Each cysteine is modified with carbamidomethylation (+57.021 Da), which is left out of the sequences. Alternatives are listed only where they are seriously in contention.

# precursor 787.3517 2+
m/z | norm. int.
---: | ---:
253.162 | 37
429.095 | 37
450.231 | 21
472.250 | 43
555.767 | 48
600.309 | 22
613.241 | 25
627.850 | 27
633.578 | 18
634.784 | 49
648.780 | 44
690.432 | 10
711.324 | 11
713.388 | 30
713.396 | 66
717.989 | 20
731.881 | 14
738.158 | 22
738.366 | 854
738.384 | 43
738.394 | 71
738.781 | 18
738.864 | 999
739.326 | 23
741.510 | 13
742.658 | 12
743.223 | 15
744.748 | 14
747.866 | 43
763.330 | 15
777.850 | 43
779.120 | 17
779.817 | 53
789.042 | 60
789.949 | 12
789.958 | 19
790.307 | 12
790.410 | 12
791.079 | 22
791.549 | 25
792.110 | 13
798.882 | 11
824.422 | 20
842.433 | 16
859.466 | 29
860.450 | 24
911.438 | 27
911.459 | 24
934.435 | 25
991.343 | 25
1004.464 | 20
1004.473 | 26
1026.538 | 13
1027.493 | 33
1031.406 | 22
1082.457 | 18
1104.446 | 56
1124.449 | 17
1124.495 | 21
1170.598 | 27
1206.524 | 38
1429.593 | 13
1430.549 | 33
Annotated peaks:
450.23	y(4)
1031.41	y(9)
472.25	b(4)
600.31	b(6) +AG
713.40	b(7) +L
842.43	b(8) +E
1124.45	b(10) +S(ph)D
648.78	b(12)^2 +TA
763.33	y(7)-H3PO4
1004.47	y(10)-H3PO4
1206.52	y(12)-H3PO4
253.16	b(2)-NH3
824.42	b(8)-H2O
911.46	b(9)-H3PO4
738.37	precursor-H3PO4^2
ID: LRSDAGLES(ph)DTAMK (confidence 98%)
Modifications: phosphorylation on S9
Precursor error: +2.1 ppm
Matched intensity: 36%
Backbone bonds with an ion: 7 of 13
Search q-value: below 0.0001
Protein match: Nucleolar RNA helicase 2 (DDX21, Q9NR30)
Organism: Homo sapiens
Measured neutral mass: 1572.689 Da
Stretches of unproven order: L1-D4, S9-D10, T11-A12, M13-K14

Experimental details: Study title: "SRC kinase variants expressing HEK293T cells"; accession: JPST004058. The sample under study is from Homo sapiens. HEK293T cells expressing GFP-fused SRC kinase domain variants were compared with GFP-only control cells. Phosphopeptides were enriched and analysed by phosphoproteomics to study the effects of the variants. Experimental condition: strain: HEK293T; material: cell lysate; extract: TiO2 phosphopeptide enrichment. Proteolysis: trypsin.